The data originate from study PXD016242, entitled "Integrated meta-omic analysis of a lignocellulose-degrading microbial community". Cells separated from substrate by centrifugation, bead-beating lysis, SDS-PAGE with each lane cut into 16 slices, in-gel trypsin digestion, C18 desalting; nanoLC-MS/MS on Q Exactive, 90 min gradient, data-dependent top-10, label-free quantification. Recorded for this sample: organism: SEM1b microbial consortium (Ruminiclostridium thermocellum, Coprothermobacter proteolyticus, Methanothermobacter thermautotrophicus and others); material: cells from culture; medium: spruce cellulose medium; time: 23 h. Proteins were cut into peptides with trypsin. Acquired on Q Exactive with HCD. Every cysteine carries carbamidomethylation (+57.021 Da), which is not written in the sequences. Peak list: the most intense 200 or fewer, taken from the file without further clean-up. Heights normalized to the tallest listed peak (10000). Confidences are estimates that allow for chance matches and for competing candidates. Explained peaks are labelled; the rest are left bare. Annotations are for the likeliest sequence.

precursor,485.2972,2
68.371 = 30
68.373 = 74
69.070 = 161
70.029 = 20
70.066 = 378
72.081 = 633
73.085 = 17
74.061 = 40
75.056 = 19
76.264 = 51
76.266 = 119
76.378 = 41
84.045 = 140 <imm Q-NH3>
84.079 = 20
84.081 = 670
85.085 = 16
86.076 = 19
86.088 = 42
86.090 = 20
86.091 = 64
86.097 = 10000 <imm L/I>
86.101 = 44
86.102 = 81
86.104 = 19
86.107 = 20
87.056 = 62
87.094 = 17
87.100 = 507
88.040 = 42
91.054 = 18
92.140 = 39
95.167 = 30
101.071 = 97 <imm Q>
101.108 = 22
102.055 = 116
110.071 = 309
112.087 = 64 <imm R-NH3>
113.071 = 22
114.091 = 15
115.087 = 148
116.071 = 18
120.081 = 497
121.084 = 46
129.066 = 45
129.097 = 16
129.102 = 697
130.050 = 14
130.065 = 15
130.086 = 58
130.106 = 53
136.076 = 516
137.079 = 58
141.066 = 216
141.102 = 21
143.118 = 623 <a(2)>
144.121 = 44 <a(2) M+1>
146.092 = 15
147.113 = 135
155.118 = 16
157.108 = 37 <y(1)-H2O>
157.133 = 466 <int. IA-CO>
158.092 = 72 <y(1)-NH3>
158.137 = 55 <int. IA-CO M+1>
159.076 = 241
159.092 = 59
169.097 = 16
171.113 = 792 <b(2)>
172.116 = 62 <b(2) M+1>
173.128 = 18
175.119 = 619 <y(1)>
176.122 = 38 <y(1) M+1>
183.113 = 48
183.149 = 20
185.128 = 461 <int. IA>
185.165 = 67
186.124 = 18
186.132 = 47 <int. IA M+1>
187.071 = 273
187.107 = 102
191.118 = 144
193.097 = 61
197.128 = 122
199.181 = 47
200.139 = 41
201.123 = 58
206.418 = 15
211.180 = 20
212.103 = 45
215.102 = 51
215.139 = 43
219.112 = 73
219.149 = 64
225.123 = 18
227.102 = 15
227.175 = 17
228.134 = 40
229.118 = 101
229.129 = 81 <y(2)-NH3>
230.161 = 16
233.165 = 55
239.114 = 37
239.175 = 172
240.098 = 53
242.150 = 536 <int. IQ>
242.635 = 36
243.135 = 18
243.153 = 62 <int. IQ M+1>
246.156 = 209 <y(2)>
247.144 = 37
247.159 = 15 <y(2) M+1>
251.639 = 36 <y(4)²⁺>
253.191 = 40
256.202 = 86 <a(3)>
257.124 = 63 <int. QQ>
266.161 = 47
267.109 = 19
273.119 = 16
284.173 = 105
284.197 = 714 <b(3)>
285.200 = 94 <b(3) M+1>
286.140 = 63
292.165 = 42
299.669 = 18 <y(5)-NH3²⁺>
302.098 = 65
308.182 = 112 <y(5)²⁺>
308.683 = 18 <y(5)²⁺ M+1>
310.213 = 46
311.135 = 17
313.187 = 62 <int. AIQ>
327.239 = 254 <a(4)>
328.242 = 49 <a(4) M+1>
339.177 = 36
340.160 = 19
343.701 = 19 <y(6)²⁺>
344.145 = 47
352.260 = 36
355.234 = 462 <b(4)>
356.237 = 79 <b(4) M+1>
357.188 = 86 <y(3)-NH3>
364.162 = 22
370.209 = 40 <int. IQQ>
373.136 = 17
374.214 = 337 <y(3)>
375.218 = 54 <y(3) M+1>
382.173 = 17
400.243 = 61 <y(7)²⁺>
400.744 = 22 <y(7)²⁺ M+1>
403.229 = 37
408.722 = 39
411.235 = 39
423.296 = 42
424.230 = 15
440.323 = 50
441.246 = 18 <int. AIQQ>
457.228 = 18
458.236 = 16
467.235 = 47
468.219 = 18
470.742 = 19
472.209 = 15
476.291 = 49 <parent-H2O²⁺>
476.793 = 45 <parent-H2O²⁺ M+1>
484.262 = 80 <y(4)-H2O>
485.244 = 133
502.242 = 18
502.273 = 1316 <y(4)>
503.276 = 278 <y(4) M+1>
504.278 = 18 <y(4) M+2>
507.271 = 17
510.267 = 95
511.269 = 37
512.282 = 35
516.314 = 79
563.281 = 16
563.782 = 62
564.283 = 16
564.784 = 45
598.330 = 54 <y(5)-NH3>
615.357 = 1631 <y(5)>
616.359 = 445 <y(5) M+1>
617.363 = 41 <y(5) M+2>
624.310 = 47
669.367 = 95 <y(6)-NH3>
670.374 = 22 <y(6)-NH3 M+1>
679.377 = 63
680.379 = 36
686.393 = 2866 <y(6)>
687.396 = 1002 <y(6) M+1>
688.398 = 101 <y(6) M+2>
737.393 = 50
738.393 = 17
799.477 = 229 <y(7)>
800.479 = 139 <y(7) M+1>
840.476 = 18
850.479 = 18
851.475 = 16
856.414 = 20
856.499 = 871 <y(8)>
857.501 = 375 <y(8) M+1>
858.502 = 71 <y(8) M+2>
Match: LGIAIQQAR [0.99]
Molecular formula: C42H76N14O12 | Share of listed intensity explained: 72% | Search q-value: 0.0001 | Measured neutral mass: 968.580 Da | Residues the ladder does not order: none